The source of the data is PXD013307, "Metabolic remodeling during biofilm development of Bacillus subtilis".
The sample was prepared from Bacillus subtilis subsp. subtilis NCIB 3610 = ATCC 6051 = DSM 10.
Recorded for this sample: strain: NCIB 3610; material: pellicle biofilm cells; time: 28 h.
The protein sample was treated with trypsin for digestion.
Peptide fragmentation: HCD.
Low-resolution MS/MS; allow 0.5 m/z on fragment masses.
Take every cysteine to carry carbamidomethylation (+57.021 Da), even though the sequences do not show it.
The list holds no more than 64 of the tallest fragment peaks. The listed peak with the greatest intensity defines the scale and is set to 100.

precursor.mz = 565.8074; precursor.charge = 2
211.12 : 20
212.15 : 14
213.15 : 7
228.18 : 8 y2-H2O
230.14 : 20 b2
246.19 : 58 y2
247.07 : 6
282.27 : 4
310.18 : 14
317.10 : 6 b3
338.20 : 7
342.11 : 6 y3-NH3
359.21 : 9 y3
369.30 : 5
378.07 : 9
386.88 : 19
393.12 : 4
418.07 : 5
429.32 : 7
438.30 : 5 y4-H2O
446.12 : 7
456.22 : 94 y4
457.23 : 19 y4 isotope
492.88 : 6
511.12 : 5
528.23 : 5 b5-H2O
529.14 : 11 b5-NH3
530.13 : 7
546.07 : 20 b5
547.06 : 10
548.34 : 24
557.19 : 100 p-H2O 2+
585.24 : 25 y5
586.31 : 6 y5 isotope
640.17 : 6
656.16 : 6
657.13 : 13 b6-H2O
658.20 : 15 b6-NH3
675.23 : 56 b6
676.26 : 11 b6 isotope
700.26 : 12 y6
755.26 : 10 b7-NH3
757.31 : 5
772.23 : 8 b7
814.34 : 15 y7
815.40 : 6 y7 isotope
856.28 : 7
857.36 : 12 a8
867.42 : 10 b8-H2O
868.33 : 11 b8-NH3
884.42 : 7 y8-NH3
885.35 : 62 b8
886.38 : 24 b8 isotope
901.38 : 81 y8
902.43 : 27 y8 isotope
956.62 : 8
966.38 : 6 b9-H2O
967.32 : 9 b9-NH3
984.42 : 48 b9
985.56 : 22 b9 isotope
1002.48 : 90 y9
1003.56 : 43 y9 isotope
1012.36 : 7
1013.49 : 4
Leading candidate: KTSNDEPLVK 99%
Modified residues: none; Error: +2.1 ppm; Backbone bonds with an ion: 9 of 9; Organism: Bacillus subtilis; Measured neutral mass: 1129.600 Da; Order not fixed by the main ion series: none